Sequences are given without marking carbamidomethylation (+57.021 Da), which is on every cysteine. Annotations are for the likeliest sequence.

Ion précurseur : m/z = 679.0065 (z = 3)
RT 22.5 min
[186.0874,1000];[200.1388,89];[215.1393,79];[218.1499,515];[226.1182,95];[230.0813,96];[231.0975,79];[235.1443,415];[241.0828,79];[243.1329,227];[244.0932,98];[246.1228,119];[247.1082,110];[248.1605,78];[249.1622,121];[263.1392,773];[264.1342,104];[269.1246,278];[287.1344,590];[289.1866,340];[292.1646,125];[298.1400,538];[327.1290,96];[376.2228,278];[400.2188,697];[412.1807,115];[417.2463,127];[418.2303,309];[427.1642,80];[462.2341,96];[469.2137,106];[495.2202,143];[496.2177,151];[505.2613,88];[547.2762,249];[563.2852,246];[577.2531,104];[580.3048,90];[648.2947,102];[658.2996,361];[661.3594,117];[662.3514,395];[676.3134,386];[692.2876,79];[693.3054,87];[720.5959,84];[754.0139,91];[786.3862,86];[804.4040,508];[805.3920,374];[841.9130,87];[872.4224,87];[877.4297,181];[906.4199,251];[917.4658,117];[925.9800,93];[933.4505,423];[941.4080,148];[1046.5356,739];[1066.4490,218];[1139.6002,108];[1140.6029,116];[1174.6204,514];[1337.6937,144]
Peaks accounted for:
218.15 → y2
289.19 → y3
418.23 → y4
547.28 → y5
676.31 → y6
804.40 → y7
933.45 → y8
1046.54 → y9
1174.62 → y10
1337.69 → y11
186.09 → b2
200.14 → y2-H2O
400.22 → y4-H2O
658.30 → y6-H2O
215.14 → internal-LE-CO
226.12 → internal-QP
243.13 → internal-LE
244.09 → internal-EN
292.16 → internal-YK
298.14 → internal-PAE
412.18 → internal-PAEN
Peptide: GQPAENTYKLEKEEEAAK
Certainty: 99%
Chemical formula: C87H139N23O33 | Precursor error: +3.5 ppm | Explained intensity: 51% | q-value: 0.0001 | Protein's organism: Leishmania mexicana | Observed mass: 2033.998 Da | Residues the ladder does not order: G1-Q2, P3-T7, A17-K18
Probable second peptide in the scan: QYCTIDDEGTR (2+), giving y4 462.23, y5 577.25, y6 692.29, y8 906.42, y9 1066.45

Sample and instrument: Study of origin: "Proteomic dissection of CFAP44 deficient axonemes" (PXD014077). organism=Leishmania mexicana MHOM/GT/2001/U1103. Sample details: strain: MHOM/GT/2001/U1103 Cas9 T7; material: flagellar skeletons (axonemes) of promastigotes; genotype: parental (Cas9 T7); extract: detergent- and salt-insoluble flagellar skeleton fraction. Digested with trypsin. Fragmentation: HCD; instrument: Q Exactive.